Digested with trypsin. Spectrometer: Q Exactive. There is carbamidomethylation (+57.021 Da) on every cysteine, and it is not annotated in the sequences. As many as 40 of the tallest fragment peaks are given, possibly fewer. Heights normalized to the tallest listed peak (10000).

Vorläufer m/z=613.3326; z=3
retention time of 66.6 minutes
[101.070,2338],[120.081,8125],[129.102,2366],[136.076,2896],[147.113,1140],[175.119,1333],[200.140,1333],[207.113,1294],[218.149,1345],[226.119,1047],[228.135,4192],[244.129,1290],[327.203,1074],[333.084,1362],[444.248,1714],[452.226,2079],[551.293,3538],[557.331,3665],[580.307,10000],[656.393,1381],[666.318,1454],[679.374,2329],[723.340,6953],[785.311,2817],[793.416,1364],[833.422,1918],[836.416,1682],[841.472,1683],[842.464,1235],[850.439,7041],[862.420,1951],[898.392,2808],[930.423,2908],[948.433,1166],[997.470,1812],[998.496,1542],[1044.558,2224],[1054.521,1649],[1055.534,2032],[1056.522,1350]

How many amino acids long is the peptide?
Residue count: 18.

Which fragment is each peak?
147.113 y1 | 218.149 y2 | 580.307 y6 | 679.374 y7 | 793.416 y8 | 850.439 y9 | 1054.521 y11 | 244.129 b2 | 444.248 b4 | 557.331 b5 | 656.393 b6 | 841.472 b8 | 129.102 y1-H2O | 200.140 y2-H2O | 833.422 y9-NH3 | 226.119 b2-H2O | 228.135 internal VQ | 101.070 immonium Q | 120.081 immonium F

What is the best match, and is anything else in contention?
DKTVIVQGFGNVGSFAAK (confidence 99%)
Looks chimeric with: QDHVHIMSMAQCGDLGDVYNR, charge 4, m/z 612.27; its peaks: 175.119 y1 | 452.226 y3 | 551.293 y4 | 666.318 y5 | 723.340 y6 | 948.433 b8